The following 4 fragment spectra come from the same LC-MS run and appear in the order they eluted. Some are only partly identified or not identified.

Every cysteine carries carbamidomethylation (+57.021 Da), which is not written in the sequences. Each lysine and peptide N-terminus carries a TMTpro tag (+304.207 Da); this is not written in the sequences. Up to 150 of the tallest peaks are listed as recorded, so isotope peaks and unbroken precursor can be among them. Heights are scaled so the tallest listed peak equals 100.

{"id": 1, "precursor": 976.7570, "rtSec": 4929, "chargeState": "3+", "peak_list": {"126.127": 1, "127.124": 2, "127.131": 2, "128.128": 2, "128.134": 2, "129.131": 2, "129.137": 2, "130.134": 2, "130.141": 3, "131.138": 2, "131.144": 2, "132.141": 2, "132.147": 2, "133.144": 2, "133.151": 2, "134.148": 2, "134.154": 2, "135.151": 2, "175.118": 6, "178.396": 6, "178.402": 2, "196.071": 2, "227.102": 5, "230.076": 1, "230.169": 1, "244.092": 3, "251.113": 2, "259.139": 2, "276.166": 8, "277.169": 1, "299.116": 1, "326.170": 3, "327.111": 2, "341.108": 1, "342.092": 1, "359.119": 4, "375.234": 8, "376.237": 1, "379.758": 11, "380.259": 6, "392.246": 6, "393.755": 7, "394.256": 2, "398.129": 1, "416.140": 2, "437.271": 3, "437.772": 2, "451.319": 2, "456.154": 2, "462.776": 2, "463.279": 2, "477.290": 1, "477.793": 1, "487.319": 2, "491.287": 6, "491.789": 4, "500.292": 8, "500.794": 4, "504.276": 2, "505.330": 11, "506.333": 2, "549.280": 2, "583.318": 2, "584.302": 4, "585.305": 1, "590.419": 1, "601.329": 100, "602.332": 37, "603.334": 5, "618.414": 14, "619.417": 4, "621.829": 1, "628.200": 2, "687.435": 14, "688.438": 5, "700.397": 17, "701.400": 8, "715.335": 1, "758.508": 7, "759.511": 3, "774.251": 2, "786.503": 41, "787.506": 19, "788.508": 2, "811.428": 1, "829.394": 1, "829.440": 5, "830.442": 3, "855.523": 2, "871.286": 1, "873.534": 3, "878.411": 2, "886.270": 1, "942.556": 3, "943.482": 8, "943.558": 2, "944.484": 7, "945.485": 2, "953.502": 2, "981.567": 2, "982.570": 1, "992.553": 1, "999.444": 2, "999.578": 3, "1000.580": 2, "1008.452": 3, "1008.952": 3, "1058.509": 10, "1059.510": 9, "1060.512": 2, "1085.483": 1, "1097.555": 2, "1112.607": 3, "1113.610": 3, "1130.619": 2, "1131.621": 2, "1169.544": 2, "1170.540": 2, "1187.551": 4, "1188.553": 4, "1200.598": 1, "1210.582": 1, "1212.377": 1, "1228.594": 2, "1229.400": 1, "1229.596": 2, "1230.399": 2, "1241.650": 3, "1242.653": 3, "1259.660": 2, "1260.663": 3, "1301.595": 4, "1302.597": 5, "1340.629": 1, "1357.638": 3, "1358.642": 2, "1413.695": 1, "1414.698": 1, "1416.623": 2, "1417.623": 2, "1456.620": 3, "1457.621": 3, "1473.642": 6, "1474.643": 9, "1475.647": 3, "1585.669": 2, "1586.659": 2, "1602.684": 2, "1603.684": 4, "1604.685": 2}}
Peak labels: y1 175.118; y2 276.166; y3 375.234; y4 504.276; y5 601.329; y6 700.397; y7 829.440; y8 943.482; y9 1058.509; y10 1187.551; y11 1301.595; y12 1416.623; y13 1473.642; y14 1602.684; b1 392.246; b2 505.330; b3 618.414; y2-NH3 259.139; y5-H2O 583.318; y5-NH3 584.302; y7-H2O 811.428; y10-H2O 1169.544; y13-NH3 1456.620; y14-NH3 1585.669; b2-H2O 487.319; b4-H3PO4 687.435; b5-H3PO4 786.503; b6-H3PO4 873.534; b6-H2O 953.502; b8-H3PO4 1097.555; b9-H3PO4 1228.594; b10-H3PO4 1357.638; a3 590.419; internal PE 227.102; internal DN 230.076; internal NE 244.092; internal EVP 326.170; internal DNE-H2O 341.108; internal DNE 359.119; internal EGDN 416.140; tag reporter 126.127; tag reporter 127.124; tag reporter 127.131; tag reporter 128.128; tag reporter 128.134; tag reporter 129.131; tag reporter 129.137; tag reporter 130.134; tag reporter 130.141; tag reporter 131.138; tag reporter 131.144; tag reporter 132.141; tag reporter 132.147; tag reporter 133.144; tag reporter 133.151; tag reporter 134.148; tag reporter 134.154; tag reporter 135.151; y2 13C 277.169; y3 13C 376.237; b2 13C 506.333; y5-NH3 13C 585.305; y5 13C 602.332; y5 13C2 603.334; b3 13C 619.417; b4-H3PO4 13C 688.438; y6 13C 701.400; b5-H3PO4 13C 787.506; b5-H3PO4 13C2 788.508; y7 13C 830.442; y8 13C 944.484; y8 13C2 945.485; y9 13C 1059.510; y9 13C2 1060.512; y10-H2O 13C 1170.540; y10 13C 1188.553; b9-H3PO4 13C 1229.596; y11 13C 1302.597; b10-H3PO4 13C 1358.642; y12 13C 1417.623; y13-NH3 13C 1457.621; y13 13C 1474.643; y13 13C2 1475.647; y14-NH3 13C 1586.659
Peptide: SLLS(ph)VSS(ph)GMEGDNEDNEVPEVTR
Conf.: 80%
Other possibilities: SLLSVS(ph)S(ph)GMEGDNEDNEVPEVTR, 15%
Species: Homo sapiens

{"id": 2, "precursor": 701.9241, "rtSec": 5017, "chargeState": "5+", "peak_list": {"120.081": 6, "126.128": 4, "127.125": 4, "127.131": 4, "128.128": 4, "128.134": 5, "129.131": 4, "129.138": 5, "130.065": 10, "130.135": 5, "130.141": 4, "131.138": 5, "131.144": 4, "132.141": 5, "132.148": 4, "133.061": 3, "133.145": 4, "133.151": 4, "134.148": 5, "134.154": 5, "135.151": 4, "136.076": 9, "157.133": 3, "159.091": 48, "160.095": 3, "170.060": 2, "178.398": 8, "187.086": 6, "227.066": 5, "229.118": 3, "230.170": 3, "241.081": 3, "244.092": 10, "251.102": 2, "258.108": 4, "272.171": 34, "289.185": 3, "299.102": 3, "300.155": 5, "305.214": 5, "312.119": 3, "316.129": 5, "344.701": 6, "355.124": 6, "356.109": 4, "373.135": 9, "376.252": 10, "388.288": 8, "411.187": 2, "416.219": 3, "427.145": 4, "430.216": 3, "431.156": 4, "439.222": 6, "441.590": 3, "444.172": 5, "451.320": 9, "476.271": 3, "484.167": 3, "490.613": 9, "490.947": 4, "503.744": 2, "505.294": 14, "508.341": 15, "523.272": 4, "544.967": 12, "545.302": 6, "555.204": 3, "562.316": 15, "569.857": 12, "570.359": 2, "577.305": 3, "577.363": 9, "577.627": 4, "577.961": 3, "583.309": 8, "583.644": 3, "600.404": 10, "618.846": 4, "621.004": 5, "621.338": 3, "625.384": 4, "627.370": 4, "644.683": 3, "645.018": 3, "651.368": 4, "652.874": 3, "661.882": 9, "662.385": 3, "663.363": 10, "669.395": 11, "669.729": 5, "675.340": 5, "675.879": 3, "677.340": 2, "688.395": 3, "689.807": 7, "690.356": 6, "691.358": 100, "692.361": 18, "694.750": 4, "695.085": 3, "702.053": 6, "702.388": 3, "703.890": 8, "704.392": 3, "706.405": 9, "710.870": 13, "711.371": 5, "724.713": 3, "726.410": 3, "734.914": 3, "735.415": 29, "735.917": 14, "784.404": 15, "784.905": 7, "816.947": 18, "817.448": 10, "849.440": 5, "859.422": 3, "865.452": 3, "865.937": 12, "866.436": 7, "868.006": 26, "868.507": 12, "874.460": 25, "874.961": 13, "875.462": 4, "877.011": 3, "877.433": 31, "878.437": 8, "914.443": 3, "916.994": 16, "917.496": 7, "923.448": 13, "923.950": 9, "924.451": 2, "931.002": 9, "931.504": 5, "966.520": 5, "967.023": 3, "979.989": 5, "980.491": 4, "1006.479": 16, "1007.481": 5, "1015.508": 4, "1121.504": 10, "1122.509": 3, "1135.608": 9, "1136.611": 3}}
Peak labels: y1 451.320; y2 508.341; y3 675.340; y5²⁺ 618.846; b1 376.252; b2 505.294; b3 562.316; b4 691.358; b5 877.433; b6 1006.479; b7 1121.504; y3-H3PO4 577.363; y3-H3PO4²⁺ 289.185; y4-H3PO4 706.405; y5-H3PO4²⁺ 569.857; y6-H3PO4²⁺ 627.370; y7-H3PO4²⁺ 710.870; y8-H3PO4²⁺ 784.404; y9-H3PO4²⁺ 865.937; y10-H3PO4²⁺ 923.448; y11-H3PO4²⁺ 979.989; y12-H3PO4²⁺ 1015.508; b5-H2O 859.422; a4 663.363; a5 849.440; internal LD 229.118; internal DQ 244.092; internal QE 258.108; internal ALD 300.155; internal EW 316.129; internal EDQ-H2O 355.124; internal EDQ 373.135; internal WED 431.156; internal DQEA 444.172; immonium F 120.081; immonium Y 136.076; immonium W 159.091; cleaved tag 305.214; tag reporter 126.128; tag reporter 127.125; tag reporter 127.131; tag reporter 128.128; tag reporter 128.134; tag reporter 129.131; tag reporter 129.138; tag reporter 130.135; tag reporter 130.141; tag reporter 131.138; tag reporter 131.144; tag reporter 132.141; tag reporter 132.148; tag reporter 133.145; tag reporter 133.151; tag reporter 134.148; tag reporter 134.154; tag reporter 135.151; immonium W 13C 160.095; y5-H3PO4²⁺ 13C 570.359; b4 13C 692.361; y7-H3PO4²⁺ 13C 711.371; y8-H3PO4²⁺ 13C 784.905; y9-H3PO4²⁺ 13C 866.436; b5 13C 878.437; y10-H3PO4²⁺ 13C 923.950; y10-H3PO4²⁺ 13C2 924.451; y11-H3PO4²⁺ 13C 980.491; b6 13C 1007.481; b7 13C 1122.509
Peptide: AEGEWEDQEALDYFS(ph)DKES(ph)GK
Conf.: 99%
Other possibilities: none
Calculated monoisotopic mass: 3504.5833 Da | Share of listed intensity explained: 54% | Bond coverage: 11 of 20 | Species: Homo sapiens | Order not fixed by the main ion series: Q8-D16, K17-E18

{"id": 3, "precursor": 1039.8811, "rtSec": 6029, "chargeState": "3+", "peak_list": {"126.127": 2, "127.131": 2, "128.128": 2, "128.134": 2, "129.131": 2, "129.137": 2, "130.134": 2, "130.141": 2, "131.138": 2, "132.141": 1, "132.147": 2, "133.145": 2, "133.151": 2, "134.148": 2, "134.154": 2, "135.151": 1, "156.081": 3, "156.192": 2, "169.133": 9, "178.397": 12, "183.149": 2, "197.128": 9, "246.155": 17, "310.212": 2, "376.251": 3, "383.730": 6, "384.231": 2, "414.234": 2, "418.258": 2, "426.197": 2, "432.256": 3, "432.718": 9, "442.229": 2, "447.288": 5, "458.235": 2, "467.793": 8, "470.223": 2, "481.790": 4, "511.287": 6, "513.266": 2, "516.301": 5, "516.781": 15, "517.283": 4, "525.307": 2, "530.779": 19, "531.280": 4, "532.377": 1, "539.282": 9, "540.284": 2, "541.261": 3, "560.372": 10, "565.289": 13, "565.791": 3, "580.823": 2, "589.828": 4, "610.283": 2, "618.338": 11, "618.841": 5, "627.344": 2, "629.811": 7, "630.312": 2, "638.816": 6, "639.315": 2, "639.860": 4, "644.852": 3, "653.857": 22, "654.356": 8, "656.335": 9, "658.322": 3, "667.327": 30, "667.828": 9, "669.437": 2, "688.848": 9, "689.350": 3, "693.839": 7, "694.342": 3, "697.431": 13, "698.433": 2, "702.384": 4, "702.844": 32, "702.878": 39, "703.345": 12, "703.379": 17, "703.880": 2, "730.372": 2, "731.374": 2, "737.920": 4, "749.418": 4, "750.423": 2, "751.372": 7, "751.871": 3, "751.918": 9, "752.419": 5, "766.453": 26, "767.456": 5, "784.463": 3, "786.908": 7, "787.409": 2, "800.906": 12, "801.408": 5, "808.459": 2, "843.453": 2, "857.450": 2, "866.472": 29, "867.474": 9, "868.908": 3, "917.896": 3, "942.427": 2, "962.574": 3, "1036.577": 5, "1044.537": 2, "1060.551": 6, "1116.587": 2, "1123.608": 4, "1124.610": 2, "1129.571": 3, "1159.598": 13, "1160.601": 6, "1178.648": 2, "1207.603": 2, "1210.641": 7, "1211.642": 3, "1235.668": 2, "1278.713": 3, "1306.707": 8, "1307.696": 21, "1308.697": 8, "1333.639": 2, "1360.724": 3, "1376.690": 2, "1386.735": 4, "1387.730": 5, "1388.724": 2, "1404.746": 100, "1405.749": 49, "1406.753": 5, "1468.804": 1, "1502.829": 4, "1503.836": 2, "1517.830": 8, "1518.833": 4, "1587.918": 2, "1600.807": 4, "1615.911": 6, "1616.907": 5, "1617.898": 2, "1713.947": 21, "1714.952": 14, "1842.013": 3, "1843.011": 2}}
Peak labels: y2 246.155; y4 458.235; y6 656.335; y8 866.472; y10 1036.577; y11 1123.608; y12 1210.641; y13 1307.696; y14 1404.746; y14²⁺ 702.878; y15 1517.830; y17 1713.947; y19 1842.013; b1 376.251; b2 447.288; b3 560.372; b4 697.431; b5²⁺ 432.718; b7 1060.551; b7²⁺ 530.779; b9²⁺ 638.816; b10 1333.639; b10²⁺ 667.327; b11²⁺ 702.844; b12²⁺ 751.372; b13 1600.807; b13²⁺ 800.906; b14²⁺ 857.450; y14-H2O 1386.735; y14-NH3 1387.730; b5-H3PO4 766.453; b5-H3PO4²⁺ 383.730; b6-H3PO4²⁺ 432.256; b7-H3PO4 962.574; b7-H3PO4²⁺ 481.790; b8-H2O 1129.571; b8-H3PO4²⁺ 525.307; b8-H2O²⁺ 565.289; b9-H3PO4 1178.648; b9-H3PO4²⁺ 589.828; b9-H2O²⁺ 629.811; b10-H3PO4 1235.668; b10-H3PO4²⁺ 618.338; b10-H2O²⁺ 658.322; b11-H3PO4 1306.707; b11-H3PO4²⁺ 653.857; b11-H2O²⁺ 693.839; b12-H3PO4²⁺ 702.384; b13-H3PO4 1502.829; b13-H3PO4²⁺ 751.918; b14-H3PO4 1615.911; b14-H3PO4²⁺ 808.459; a3 532.377; a4 669.437; internal PV-CO 169.133; internal PV 197.128; internal PVI 310.212; internal PPSSG 426.197; internal PSSGL 442.229; internal PVSEG 470.223; internal PPSSGL 539.282; internal PVSEGA 541.261; tag reporter 126.127; tag reporter 127.131; tag reporter 128.128; tag reporter 128.134; tag reporter 129.131; tag reporter 129.137; tag reporter 130.134; tag reporter 130.141; tag reporter 131.138; tag reporter 132.141; tag reporter 132.147; tag reporter 133.145; tag reporter 133.151; tag reporter 134.148; tag reporter 134.154; tag reporter 135.151; b5-H3PO4²⁺ 13C 384.231; b7²⁺ 13C 531.280; internal PPSSGL 13C 540.284; b8-H2O²⁺ 13C 565.791; b10-H3PO4²⁺ 13C 618.841; b9-H2O²⁺ 13C 630.312; b9²⁺ 13C 639.315; b11-H3PO4²⁺ 13C 654.356; b10²⁺ 13C 667.828; b11-H2O²⁺ 13C 694.342; b4 13C 698.433; b11²⁺ 13C 703.345; y14²⁺ 13C 703.379; y14²⁺ 13C2 703.880; b12²⁺ 13C 751.871; b13-H3PO4²⁺ 13C 752.419; b5-H3PO4 13C 767.456; b13²⁺ 13C 801.408; y8 13C 867.474; y11 13C 1124.610; y12 13C 1211.642; y13 13C 1308.697; y14-NH3 13C 1388.724; y14 13C 1405.749; y14 13C2 1406.753; b13-H3PO4 13C 1503.836; y15 13C 1518.833; b14-H3PO4 13C 1616.907; b14-H3PO4 13C2 1617.898; y17 13C 1714.952; y19 13C 1843.011
Peptide: AALHS(ph)PVSEGAPVIPPSSGLPLPTPDAR
Conf.: 99%
Other possibilities: none
Calculated monoisotopic mass: 3116.6232 Da | Share of listed intensity explained: 84% | Bond coverage: 20 of 27 | Species: Homo sapiens | Order not fixed by the main ion series: P6-V7, S8-E9, G19-L20, P21-L22, P23-T24, P25-D26, A27-R28

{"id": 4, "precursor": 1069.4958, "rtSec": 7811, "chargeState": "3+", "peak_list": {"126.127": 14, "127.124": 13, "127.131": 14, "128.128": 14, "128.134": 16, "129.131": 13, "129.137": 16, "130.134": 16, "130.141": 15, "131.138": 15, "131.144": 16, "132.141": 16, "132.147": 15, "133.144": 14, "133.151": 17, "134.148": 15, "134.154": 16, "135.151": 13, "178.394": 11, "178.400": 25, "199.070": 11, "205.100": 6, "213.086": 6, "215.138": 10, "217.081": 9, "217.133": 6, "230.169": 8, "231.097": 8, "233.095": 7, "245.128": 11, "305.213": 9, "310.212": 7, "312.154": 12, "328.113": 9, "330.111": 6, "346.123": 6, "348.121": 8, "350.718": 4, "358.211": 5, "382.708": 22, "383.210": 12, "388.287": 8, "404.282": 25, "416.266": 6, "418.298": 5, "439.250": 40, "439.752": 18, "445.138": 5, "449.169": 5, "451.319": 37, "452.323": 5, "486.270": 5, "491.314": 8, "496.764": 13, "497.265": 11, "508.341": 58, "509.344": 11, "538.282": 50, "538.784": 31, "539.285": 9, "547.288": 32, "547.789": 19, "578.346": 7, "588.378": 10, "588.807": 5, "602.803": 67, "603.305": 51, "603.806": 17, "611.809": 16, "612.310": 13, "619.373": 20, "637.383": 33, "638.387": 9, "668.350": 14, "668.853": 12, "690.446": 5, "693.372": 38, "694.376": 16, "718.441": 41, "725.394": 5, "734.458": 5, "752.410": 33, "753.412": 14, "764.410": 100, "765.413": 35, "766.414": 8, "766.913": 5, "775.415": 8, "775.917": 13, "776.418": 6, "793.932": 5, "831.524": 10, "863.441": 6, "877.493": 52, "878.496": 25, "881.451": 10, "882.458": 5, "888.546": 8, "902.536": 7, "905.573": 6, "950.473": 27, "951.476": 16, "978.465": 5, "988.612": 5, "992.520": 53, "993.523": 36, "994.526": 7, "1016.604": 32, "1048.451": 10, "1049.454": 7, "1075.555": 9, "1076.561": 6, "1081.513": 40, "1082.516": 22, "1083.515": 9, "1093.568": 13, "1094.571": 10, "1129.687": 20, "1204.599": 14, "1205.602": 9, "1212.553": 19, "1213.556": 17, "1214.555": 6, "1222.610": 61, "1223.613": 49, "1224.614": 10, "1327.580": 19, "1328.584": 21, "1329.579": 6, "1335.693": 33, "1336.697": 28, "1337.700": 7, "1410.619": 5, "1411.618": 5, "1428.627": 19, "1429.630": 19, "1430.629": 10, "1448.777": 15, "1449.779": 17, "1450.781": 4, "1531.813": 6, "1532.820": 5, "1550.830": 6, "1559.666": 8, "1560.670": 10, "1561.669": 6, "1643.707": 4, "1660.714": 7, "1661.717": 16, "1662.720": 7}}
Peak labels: y1 451.319; y2 508.341; y3 637.383; y4 752.410; y5 881.451; y6 1048.451; b1 404.282; b2 491.314; b3 578.346; b4 693.372; b5 764.410; b6 877.493; b7 992.520; b8 1093.568; b9 1222.610; b10 1335.693; b11 1448.777; y3-H2O 619.373; y5-H2O 863.441; y6-H3PO4 950.473; y7-H3PO4 1081.513; y8-H3PO4 1212.553; y9-H3PO4 1327.580; y10-H3PO4 1428.627; y11-H3PO4 1559.666; y12-H3PO4 1660.714; b8-H2O 1075.555; b9-H2O 1204.599; b12-H2O 1531.813; internal DT-H2O 199.070; internal TM-CO 205.100; internal TE-H2O 213.086; internal LT 215.138; internal DT 217.081; internal TE 231.097; internal TM 233.095; internal DTE-H2O 328.113; internal MTD-H2O 330.111; internal DTE 346.123; internal MTD 348.121; internal TMTD 449.169; cleaved tag 305.213; tag reporter 126.127; tag reporter 127.124; tag reporter 127.131; tag reporter 128.128; tag reporter 128.134; tag reporter 129.131; tag reporter 129.137; tag reporter 130.134; tag reporter 130.141; tag reporter 131.138; tag reporter 131.144; tag reporter 132.141; tag reporter 132.147; tag reporter 133.144; tag reporter 133.151; tag reporter 134.148; tag reporter 134.154; tag reporter 135.151; y1 13C 452.323; y2 13C 509.344; y3 13C 638.387; b4 13C 694.376; y4 13C 753.412; b5 13C 765.413; b5 13C2 766.414; b6 13C 878.496; y5 13C 882.458; y6-H3PO4 13C 951.476; b7 13C 993.523; b7 13C2 994.526; y6 13C 1049.454; b8-H2O 13C 1076.561; y7-H3PO4 13C 1082.516; y7-H3PO4 13C2 1083.515; b8 13C 1094.571; b9-H2O 13C 1205.602; y8-H3PO4 13C 1213.556; y8-H3PO4 13C2 1214.555; b9 13C 1223.613; b9 13C2 1224.614; y9-H3PO4 13C 1328.584; y9-H3PO4 13C2 1329.579; b10 13C 1336.697; b10 13C2 1337.700; y10-H3PO4 13C 1429.630; y10-H3PO4 13C2 1430.629; b11 13C 1449.779; b11 13C2 1450.781; b12-H2O 13C 1532.820; y11-H3PO4 13C 1560.670; y11-H3PO4 13C2 1561.669
Peptide: VSSDALDTELLTMTDMMS(ph)EDEGK
Conf.: 99%
Other possibilities: none
Calculated monoisotopic mass: 3205.4615 Da | Share of listed intensity explained: 67% | Bond coverage: 17 of 22 | Species: Homo sapiens | Order not fixed by the main ion series: T12-M17

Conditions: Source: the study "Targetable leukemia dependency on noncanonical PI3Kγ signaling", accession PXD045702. Sample organism: Homo sapiens. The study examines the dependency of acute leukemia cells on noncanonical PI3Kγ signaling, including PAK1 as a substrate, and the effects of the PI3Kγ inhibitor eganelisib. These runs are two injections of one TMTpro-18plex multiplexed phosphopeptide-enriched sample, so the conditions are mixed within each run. Sample conditions: extract: phosphopeptide enrichment (Fe-NTA). Peptides were generated by digestion with trypsin. Acquired on Orbitrap Fusion Lumos with HCD.